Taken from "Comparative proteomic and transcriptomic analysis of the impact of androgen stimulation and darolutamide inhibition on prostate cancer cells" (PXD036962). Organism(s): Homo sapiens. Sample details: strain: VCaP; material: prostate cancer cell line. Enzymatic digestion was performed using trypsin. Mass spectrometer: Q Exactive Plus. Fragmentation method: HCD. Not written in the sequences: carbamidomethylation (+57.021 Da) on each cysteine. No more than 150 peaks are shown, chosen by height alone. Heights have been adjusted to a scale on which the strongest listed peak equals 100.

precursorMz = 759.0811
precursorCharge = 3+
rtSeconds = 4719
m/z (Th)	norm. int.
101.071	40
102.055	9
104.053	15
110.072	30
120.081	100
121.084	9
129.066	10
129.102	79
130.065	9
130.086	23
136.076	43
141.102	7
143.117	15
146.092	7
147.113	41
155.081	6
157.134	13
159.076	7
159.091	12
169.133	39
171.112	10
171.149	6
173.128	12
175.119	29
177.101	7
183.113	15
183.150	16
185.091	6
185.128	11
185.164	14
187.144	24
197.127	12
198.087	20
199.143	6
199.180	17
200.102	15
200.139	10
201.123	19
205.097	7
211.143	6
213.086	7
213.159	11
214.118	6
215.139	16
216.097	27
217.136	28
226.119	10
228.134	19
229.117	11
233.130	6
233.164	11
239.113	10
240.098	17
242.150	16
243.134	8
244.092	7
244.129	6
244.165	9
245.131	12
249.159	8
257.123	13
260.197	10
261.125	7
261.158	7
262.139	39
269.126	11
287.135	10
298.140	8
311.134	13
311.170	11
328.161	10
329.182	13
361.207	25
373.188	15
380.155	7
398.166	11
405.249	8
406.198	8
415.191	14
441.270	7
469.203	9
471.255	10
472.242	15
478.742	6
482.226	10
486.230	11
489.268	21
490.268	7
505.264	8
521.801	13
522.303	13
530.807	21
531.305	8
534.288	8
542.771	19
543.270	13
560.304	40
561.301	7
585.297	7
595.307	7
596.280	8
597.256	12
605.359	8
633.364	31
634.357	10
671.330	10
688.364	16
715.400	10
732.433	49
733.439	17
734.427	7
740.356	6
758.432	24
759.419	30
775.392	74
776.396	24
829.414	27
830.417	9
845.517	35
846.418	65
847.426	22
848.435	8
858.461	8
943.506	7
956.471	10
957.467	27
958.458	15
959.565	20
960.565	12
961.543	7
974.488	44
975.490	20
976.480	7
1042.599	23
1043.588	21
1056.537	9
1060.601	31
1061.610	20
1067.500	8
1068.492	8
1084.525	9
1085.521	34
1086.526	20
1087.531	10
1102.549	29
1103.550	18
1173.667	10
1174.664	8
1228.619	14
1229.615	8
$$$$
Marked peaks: y1 at 147.113 | y2 at 262.139 | y3 at 361.207 | y4 at 489.268 | y5 at 560.304 | y6 at 688.364 | y7 at 775.392 | y8 at 846.418 | y9 at 974.488 | y10 at 1102.549 | b3 at 405.249 | b4 at 534.288 | b5 at 633.364 | b6 at 732.433 | b7 at 845.517 | b8 at 959.565 | b9 at 1060.601 | b9++ at 530.807 | b10 at 1173.667 | b12++ at 715.400 | b15++ at 858.461 | y1-H2O at 129.102 | y1-NH3 at 130.086 | y2-H2O at 244.129 | y4-H2O at 471.255 | y4-NH3 at 472.242 | y6-NH3 at 671.330 | y8-NH3 at 829.414 | y9-H2O at 956.471 | y9-NH3 at 957.467 | y9-H2O++ at 478.742 | y10-H2O at 1084.525 | y10-NH3 at 1085.521 | y10-H2O++ at 542.771 | b9-H2O at 1042.599 | b9-NH3 at 1043.588 | b9-H2O++ at 521.801 | b19-NH3++ at 1056.537 | internal AS at 159.076 | internal VV-CO at 171.149 | internal VL-CO at 185.164 | internal TL-CO at 187.144 | internal TL-H2O at 197.127 | internal NT-H2O at 198.087 | internal VV at 199.143 | internal QA at 200.102 | internal LN-CO at 200.139 | internal EV-CO at 201.123 | internal VL at 213.159 | internal TL at 215.139 | internal NT at 216.097 | internal LN at 228.134 | internal EV at 229.117 | internal LQ at 242.150 | internal LE at 243.134 | internal QQ at 257.123 | internal QAS-H2O at 269.126 | internal QAS at 287.135 | internal LNT-H2O at 311.170 | internal QQA at 328.161 | internal LNT at 329.182 | internal YLE at 406.198 | internal QQAS at 415.191 | internal LEVV at 441.270 | internal YLEV at 505.264 | immonium Q at 101.071 | immonium E at 102.055 | immonium Y at 136.076 | y4 isotope at 490.268 | b9-H2O++ isotope at 522.303 | b9++ isotope at 531.305 | y10-H2O++ isotope at 543.270 | b6 isotope at 733.439 | y7 isotope at 776.396 | y8-NH3 isotope at 830.417 | y8 isotope at 847.426 | y8 2nd isotope at 848.435 | b8 isotope at 960.565 | y9 isotope at 975.490 | b9 isotope at 1061.610 | y10-NH3 isotope at 1086.526 | y10-NH3 2nd isotope at 1087.531 | y10 isotope at 1103.550 | b10 isotope at 1174.664
Putative IDs:
1. KYLEVVLNTLQQASQAQVDK [99%]
Precursor error: -0.2 ppm | Source protein: Importin subunit beta-1 (KPNB1, Q14974) | Protein's organism: Homo sapiens | Measured neutral mass: 2274.221 Da | Order not shown by the fragments: K1-L3